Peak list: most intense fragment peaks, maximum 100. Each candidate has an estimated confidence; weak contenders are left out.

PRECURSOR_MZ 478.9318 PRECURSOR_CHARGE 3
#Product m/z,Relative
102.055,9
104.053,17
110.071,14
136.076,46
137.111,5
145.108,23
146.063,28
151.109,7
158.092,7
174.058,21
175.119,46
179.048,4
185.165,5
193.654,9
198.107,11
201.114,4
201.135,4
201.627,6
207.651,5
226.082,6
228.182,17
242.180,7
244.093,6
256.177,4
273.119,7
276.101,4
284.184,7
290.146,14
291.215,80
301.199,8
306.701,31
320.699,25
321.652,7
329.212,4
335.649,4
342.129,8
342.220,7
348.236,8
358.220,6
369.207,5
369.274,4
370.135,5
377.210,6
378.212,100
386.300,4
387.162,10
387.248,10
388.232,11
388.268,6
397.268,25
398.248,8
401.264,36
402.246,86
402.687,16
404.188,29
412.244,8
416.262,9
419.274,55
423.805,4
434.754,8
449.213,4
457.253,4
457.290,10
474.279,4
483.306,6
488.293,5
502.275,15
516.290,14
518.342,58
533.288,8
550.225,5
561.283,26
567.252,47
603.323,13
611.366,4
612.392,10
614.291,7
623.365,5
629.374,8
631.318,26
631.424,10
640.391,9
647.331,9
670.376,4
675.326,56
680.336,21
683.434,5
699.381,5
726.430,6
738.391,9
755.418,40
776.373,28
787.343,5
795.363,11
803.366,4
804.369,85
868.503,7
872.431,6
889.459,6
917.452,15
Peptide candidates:
  [+42.0106]-MDK[+144.1021]NELVQK[+144.1021] (confidence 0.99)
Formula: C56[13C]6H107N15[15N]2O19S
Theoretical neutral mass: 1433.7792 Da
Mass error: -3.9 ppm
Order taken from the database: D2-K3
What each peak is:
102.055	immonium E
104.053	immonium M
145.108	tag ion
146.063	a1
174.058	b1
201.627	y2-NH3++
291.215	y1
401.264	y2-H2O
402.246	y2-NH3
402.687	b5++
419.274	y2
502.275	int(DK[+144.1021]N)
516.290	int(K[+144.1021]NE)
518.342	y3
533.288	a3
561.283	b3
629.374	int(K[+144.1021]NEL)
631.318	int(DK[+144.1021]NE)
631.424	y4
647.331	a4
675.326	b4
776.373	a5
787.343	b5-NH3
804.369	b5
889.459	a6
917.452	b6

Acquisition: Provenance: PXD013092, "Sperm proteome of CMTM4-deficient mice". Material from Mus musculus was analysed. Experimental condition: material: sperm; itraq mix: Cmtm4 knockout and wild type. Proteolysis: trypsin. The mass spectrometer used for acquisition was Q Exactive.